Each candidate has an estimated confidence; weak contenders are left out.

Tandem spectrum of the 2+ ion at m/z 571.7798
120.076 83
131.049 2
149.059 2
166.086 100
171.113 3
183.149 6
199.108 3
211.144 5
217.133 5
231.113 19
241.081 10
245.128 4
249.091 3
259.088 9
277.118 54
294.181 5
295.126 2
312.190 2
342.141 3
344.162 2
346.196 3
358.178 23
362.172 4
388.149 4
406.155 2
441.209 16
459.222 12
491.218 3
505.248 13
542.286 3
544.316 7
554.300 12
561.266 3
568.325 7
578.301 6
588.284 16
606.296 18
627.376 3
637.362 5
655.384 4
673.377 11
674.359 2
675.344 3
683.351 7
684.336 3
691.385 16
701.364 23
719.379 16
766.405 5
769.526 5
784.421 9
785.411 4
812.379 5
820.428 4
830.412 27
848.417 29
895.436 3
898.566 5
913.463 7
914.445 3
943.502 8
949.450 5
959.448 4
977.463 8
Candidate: FPLM[Oxidation]TIEEF [very high, 98%]
Mods: oxidation on M4; Precursor mass error: +7.4 ppm; Cleavages seen: 6 of 8; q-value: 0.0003; Neutral mass: 1141.545 Da; Stretches of unproven order: F1-P2, L3-M4
Interpreted peaks:
120.076 83 ?
131.049 2 ?
149.059 2 ?
166.086 100 y1
171.113 3 ?
183.149 6 int PL-CO
199.108 3 ?
211.144 5 int PL
217.133 5 a2
231.113 19 ?
241.081 10 ?
245.128 4 b2
249.091 3 int M[Oxidation]T
259.088 9 ?
277.118 54 y2-H2O
294.181 5 ?
295.126 2 y2
312.190 2 ?
342.141 3 ?
344.162 2 int LM[Oxidation]T-H2O
346.196 3 ?
358.178 23 int PLM[Oxidation]
362.172 4 int LM[Oxidation]T
388.149 4 ?
406.155 2 ?
441.209 16 ?
459.222 12 ?
491.218 3 int M[Oxidation]TIE
505.248 13 b4
542.286 3 ?
544.316 7 ?
554.300 12 ?
561.266 3 ?
568.325 7 ?
578.301 6 a5
588.284 16 b5-H2O
606.296 18 b5
627.376 3 ?
637.362 5 ?
655.384 4 b6-CH4SO
673.377 11 ?
674.359 2 ?
675.344 3 ?
683.351 7 ?
684.336 3 ?
691.385 16 a6
701.364 23 b6-H2O
719.379 16 b6
766.405 5 ?
769.526 5 ?
784.421 9 b7-CH4SO
785.411 4 ?
812.379 5 ?
820.428 4 a7
830.412 27 b7-H2O
848.417 29 b7
895.436 3 ?
898.566 5 ?
913.463 7 b8-CH4SO
914.445 3 ?
943.502 8 ?
949.450 5 ?
959.448 4 b8-H2O
977.463 8 b8
Looks chimeric with: TPIFDFRVF [z=2] - b2 = 199.108, b3 = 312.190, y4 = 568.325, y5 = 683.351, y7 = 943.502

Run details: The specimen is from Homo sapiens. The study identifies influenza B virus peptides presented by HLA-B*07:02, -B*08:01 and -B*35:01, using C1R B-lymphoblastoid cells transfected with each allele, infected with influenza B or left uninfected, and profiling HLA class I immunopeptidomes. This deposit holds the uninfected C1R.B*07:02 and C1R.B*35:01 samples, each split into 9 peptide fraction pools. Sample details: strain: C1R.B*35:01; material: B-lymphoblastoid cells; genotype: transfected with HLA-B*35:01; treatment: uninfected; extract: HLA class I peptides immunopurified with W6/32 antibody; fraction: pool 8. Take into account that no protease digestion was applied to these peptides. Recorded on Q Exactive.